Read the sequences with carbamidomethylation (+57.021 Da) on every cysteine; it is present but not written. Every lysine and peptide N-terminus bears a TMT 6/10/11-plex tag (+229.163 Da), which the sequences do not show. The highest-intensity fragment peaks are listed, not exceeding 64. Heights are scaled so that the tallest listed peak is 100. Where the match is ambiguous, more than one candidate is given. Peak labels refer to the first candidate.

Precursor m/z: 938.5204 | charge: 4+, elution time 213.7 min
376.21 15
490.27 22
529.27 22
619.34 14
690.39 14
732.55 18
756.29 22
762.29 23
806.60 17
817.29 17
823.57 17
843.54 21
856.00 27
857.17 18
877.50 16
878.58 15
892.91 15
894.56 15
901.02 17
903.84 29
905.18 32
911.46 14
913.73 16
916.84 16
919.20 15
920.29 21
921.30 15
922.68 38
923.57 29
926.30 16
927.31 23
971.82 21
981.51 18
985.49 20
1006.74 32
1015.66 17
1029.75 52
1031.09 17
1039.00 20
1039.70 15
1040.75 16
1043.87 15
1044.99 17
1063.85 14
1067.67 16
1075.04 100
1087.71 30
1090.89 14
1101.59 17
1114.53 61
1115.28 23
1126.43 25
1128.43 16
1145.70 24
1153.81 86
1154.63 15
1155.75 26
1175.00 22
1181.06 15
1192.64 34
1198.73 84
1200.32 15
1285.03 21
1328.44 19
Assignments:
1075.04  y21 3+
1114.53  y15 2+
922.68  y11 2+
1006.74  y13-H2O 2+
905.18  b12 2+
1155.75  y7
529.27  b3
1015.66  y13 2+
913.73  y5
376.21  y1
Call: SPDLKFETFPTSVSKDELENYFIK
Conf.: 0.98
Modified residues: only the fixed ones
Theoretical neutral mass: 3750.0579 Da
Precursor mass error: -1.4 ppm
Share of listed intensity explained: 23%
Cleavages seen: 8 of 23
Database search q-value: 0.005
Order not shown by the fragments: S1-D3, L4-F9, P10-T11, S14-E17, L18-E19, N20-I23

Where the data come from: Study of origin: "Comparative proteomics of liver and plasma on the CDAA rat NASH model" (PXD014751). The sample under study is from Rattus norvegicus. Digestion was done with trypsin. Fragmentation: CID; instrument: Orbitrap Fusion Lumos. Low-resolution MS/MS; allow 0.5 m/z on fragment masses.